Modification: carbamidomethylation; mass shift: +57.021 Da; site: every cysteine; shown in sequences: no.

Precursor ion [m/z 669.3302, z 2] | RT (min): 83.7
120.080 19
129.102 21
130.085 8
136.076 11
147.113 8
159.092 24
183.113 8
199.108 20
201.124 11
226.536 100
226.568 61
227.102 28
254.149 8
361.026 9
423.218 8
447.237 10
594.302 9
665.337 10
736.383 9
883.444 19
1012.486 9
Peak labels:
- y1, 147.113
- y3, 447.237
- y4, 594.302
- y5, 665.337
- y6, 736.383
- y7, 883.444
- y8, 1012.486
- y1-H2O, 129.102
- y1-NH3, 130.085
- a2, 201.124
- imm F, 120.080
- imm W, 159.092
Best candidate: LDPEFAAFWNK
Estimated probability: 0.99
Lower-ranked matches: none in contention
Modified residues: none
Formula: C65H88N14O17
Theoretical neutral mass: 1336.6452 Da
Precursor mass error: +0.5 ppm
Share of listed intensity explained: 38%
Bond coverage: 7 of 10
Source protein: Alpha/beta hydrolase fold-3 domain-containing protein (FOMPIDRAFT_1113649, S8EJG8)
Position in protein: 22-32
Neutral mass: 1336.646 Da
Order taken from the database: L1-P3, W9-N10

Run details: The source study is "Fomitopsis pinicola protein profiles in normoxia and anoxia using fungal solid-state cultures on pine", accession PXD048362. The biological source of the sample is Fomitopsis pinicola. Protease used: trypsin. Which instrument? Orbitrap Exploris 480.